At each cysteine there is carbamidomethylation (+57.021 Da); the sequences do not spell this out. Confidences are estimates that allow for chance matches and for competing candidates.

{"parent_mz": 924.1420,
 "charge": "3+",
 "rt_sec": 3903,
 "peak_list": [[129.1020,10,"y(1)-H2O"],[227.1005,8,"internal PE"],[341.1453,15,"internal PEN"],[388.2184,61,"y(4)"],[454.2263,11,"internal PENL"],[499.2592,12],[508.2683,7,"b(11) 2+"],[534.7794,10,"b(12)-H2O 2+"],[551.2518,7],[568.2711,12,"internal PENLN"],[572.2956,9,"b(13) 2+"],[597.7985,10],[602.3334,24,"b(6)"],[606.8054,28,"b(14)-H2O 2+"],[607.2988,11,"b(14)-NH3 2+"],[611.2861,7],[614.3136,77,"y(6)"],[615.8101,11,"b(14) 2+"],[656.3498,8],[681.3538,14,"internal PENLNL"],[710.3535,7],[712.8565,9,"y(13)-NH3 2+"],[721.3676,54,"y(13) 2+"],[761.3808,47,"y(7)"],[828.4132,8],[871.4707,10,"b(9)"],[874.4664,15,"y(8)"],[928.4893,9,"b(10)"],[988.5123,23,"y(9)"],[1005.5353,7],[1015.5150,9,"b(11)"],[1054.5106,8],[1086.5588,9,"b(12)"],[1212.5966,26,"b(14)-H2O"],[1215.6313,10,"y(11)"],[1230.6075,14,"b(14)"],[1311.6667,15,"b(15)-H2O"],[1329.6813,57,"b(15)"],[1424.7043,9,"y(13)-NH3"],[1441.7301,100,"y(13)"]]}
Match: KVVGSMPTAGSAGSVPENLNLFPEPGSK
Probability correct: 0.99
Molecular formula: C121H196N32O40S; Monoisotopic mass: 2769.4007 Da; Precursor error: +1.2 ppm; Intensity explained: 91%; Backbone bonds with an ion: 14 of 27; Neutral mass: 2769.404 Da; Stretches of unproven order: K1-M6, P7-A9, P16-E17, N18-L19, P23-E24, P25-K28

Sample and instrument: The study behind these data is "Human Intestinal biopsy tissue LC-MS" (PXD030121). In terms of species, the sample is from Homo sapiens. Biopsy ground in liquid nitrogen, TCA/acetone precipitation, urea solubilisation, reduction/alkylation, trypsin digestion; EASY-nLC 1200 nanoflow LC, Orbitrap Exploris 480, label-free. Conditions of this sample: material: colon biopsy tissue; clinical group: severe ulcerative colitis; treatment: none (no infliximab history). Digestion: trypsin. Instrument: Orbitrap Exploris 480 (fragmentation by HCD).